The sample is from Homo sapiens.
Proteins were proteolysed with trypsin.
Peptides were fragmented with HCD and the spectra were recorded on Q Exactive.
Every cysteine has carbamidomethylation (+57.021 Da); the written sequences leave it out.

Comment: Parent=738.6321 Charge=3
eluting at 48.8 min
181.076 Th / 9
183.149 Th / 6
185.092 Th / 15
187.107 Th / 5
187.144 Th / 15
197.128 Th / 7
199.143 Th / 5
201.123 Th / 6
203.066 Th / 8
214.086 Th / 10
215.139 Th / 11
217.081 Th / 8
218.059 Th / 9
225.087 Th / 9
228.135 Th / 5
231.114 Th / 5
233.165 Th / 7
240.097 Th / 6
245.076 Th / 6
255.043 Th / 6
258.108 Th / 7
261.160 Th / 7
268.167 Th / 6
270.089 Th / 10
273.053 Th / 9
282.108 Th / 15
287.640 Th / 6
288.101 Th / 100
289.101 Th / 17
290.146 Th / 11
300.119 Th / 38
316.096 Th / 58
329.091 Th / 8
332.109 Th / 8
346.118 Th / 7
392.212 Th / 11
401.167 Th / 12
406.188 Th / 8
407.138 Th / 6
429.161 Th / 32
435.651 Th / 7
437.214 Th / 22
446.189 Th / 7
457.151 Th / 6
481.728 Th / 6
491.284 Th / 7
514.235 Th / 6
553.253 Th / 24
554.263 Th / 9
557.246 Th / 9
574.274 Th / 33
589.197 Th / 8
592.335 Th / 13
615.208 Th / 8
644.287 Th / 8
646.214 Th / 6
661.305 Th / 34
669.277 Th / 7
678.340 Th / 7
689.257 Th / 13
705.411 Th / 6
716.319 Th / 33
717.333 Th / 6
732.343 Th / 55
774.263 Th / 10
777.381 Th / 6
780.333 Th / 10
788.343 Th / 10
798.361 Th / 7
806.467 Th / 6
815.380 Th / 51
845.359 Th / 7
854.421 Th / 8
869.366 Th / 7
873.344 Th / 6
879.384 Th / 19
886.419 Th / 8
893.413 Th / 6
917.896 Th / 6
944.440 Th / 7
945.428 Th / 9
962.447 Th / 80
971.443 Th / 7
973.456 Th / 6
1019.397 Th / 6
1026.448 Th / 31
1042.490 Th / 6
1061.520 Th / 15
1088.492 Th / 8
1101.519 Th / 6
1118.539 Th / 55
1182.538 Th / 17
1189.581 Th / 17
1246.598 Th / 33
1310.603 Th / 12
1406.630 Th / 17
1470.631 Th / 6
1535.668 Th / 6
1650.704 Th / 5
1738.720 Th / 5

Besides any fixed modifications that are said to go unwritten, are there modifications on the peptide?
Yes, list an acetaldehyde adduct on the N-terminus and oxidation on M13.

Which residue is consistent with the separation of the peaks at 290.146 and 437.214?
The gap amounts to 147.068; the matching residue is phenylalanine (F) at residue mass 147.068.

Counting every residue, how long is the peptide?
Residue count: 19.

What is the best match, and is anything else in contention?
  [Delta:H(2)C(2)]-ECPSDECGAGVFM[Oxidation]ASHFDR, probability 0.90

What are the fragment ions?
- y2, 290.146
- y3, 437.214
- y4, 574.274
- y4(2+), 287.640
- y5, 661.305
- y6, 732.343
- y7, 879.384
- y8, 1026.448
- y10, 1182.538
- y12, 1310.603
- y13, 1470.631
- b2, 316.096
- b5, 615.208
- y4-NH3, 557.246
- y7-CH4SO, 815.380
- y8-CH4SO, 962.447
- y9-CH4SO, 1061.520
- y10-CH4SO, 1118.539
- y11-CH4SO, 1189.581
- y12-CH4SO, 1246.598
- y13-CH4SO, 1406.630
- y14-CH4SO, 1535.668
- y15-CH4SO, 1650.704
- a2, 288.101
- internal-AGV, 228.135
- internal-PSD-H2O, 282.108
- internal-PSD, 300.119
- internal-SDE, 332.109
- internal-CGAG, 346.118
- internal-PSDE, 429.161
- internal-PSDEC, 589.197
- internal-PSDECG, 646.214